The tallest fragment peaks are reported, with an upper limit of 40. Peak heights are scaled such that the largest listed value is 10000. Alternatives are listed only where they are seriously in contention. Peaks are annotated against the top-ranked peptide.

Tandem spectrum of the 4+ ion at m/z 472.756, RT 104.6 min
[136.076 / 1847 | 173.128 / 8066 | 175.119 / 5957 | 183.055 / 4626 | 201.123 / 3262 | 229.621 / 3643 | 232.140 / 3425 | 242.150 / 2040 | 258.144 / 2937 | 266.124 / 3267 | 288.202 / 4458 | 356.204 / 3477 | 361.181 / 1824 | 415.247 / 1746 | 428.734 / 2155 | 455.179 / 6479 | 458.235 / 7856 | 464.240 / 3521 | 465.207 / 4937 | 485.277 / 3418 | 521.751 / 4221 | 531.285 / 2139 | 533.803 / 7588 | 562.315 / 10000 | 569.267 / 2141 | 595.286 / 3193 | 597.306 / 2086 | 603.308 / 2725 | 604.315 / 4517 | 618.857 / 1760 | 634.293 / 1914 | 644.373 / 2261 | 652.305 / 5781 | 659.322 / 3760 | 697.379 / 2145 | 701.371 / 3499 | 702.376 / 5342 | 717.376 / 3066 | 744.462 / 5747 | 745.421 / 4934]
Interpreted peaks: 175.119 -> y1, 288.202 -> y2, 428.734 -> y7^2+, 485.277 -> y8^2+, 533.803 -> y9^2+, 356.204 -> y9^3+, 562.315 -> y10^2+, 618.857 -> y11^2+, 266.124 -> b2, 652.305 -> b6, 634.293 -> b6-H2O, 258.144 -> internal VGT
Shortlist:
- [Carbamidomethyl]-AHVGTEIGPIARPDEIR [about even, 55%]
- AH[Carbamidomethyl]VGTEIGPIARPDEIR [less likely, 20%]
Same sequence; the site is what is uncertain.
Observed mass: 1886.995 Da

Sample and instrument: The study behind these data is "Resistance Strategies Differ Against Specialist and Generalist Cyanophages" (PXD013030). Experimental condition: organism: Synechococcus; treatment: cyanophage infection. The sample was digested using trypsin. The measurements used Q Exactive as the mass spectrometer and HCD for fragmentation.